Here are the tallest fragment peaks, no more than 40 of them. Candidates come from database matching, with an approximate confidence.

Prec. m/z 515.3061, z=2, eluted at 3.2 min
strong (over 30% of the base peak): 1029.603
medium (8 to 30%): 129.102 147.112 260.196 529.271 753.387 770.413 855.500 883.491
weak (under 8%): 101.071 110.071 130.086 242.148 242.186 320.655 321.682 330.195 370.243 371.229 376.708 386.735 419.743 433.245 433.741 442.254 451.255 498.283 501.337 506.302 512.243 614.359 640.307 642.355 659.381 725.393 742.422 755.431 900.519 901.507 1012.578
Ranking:
1) KREDIQLK - 0.50
2) KREDIQIK - 0.50
These differ only by I and L, which have the same mass.
Explained peaks, assuming the first: 101.071: Q immonium; 129.102: y1-H2O; 130.086: y1-NH3; 147.112: y1; 242.186: y2-H2O; 260.196: y2; 321.682: b5 2+; 370.243: y3-H2O; 371.229: y3-NH3; 376.708: b6-H2O 2+; 433.245: b7-H2O 2+; 433.741: b7-NH3 2+; 442.254: b7 2+; 451.255: y7 2+; 501.337: y4; 506.302: precursor-H2O 2+; 512.243: b4-NH3; 529.271: b4; 614.359: a5; 642.355: b5; 742.422: a6; 753.387: b6-NH3; 770.413: b6; 855.500: a7; 883.491: b7; 901.507: y7; 1029.603: precursor

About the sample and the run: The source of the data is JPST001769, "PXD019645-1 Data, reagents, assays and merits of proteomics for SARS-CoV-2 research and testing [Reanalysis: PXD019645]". The protease used was trypsin. The instrument was Orbitrap Fusion Lumos.